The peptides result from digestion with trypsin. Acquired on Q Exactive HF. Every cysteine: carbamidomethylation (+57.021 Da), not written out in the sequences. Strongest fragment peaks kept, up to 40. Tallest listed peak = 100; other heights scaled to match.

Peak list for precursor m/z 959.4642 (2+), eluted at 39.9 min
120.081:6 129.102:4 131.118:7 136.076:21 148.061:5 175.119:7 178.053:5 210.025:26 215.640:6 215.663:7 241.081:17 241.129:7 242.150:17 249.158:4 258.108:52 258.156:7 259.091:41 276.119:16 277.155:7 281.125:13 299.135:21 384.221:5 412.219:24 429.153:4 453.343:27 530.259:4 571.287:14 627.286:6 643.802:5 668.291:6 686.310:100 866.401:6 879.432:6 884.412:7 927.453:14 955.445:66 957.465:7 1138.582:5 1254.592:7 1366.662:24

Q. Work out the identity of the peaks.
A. 148.061 y1 +E | 276.119 y2 +Q | 258.156 b2 +TR | 571.287 b5 +PTD | 686.310 b6 +D | 884.412 b8 +PT | 955.445 b9 +A | 627.286 b12 2+ +PSN | 1366.662 b13 +L | 258.108 y2-H2O | 259.091 y2-NH3 | 241.129 b2-NH3 | 866.401 b8-H2O | 927.453 a9 | 242.150 int(IQ) | 249.158 int(LY-CO) | 277.155 int(LY) | 281.125 int(PSN-H2O) | 299.135 int(PSN) | 412.219 int(PSNL) | 136.076 imm. Y

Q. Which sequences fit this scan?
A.
#1 TRPTDDPTAPSNLYIQE	secure, 99%

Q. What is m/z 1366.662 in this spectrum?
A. m/z 1366.662: b13, the first 13 residues (TRPTDDPTAPSNL), charge 1+.

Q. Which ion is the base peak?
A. The ion observed at m/z 686.310 is b6. It represents the first 6 residues (TRPTDD), charge 1+.

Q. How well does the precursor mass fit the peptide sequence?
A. Referenced to the computed m/z of 959.4631, the error is +1.2 ppm.